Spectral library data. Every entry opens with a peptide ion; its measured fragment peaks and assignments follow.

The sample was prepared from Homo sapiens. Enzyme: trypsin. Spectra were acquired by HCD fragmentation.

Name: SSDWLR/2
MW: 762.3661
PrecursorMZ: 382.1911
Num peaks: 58
115.051 1
116.071 1
120.081 2
129.066 22
129.103 1
130.066 2
132.081 1
147.077 49 a2
156.114 2
157.061 15 b2-H2O
158.093 4 y1-NH3
159.092 14 imm W
167.105 3
175.072 29 b2
175.119 33 y1
185.056 2 int SD-H2O
187.087 1
200.103 2
203.067 5 int SD
203.118 1
229.132 3
233.165 1
239.090 17
239.162 7
241.003 2
244.094 1
254.078 1
255.149 1
271.177 10 y2-NH3
272.088 9 b3-H2O
274.119 7 int DW-CO
277.641 1
284.104 2
288.204 24 y2
290.099 3 b3
300.173 2 int WL
302.114 8 int DW
358.180 1
373.186 3 precursor-H2O++
389.146 2 int SDW
391.160 1
415.197 1 int DWL
439.247 2
440.230 2
457.258 3 y3-NH3
474.284 89 y3
487.300 2
503.284 3
571.301 3 y4-H2O
572.286 5 y4-NH3
589.311 100 y4
599.297 1
640.322 1
650.351 3
658.332 9 y5-H2O
668.315 1
676.343 37 y5
686.327 9
Match confidence: 0.99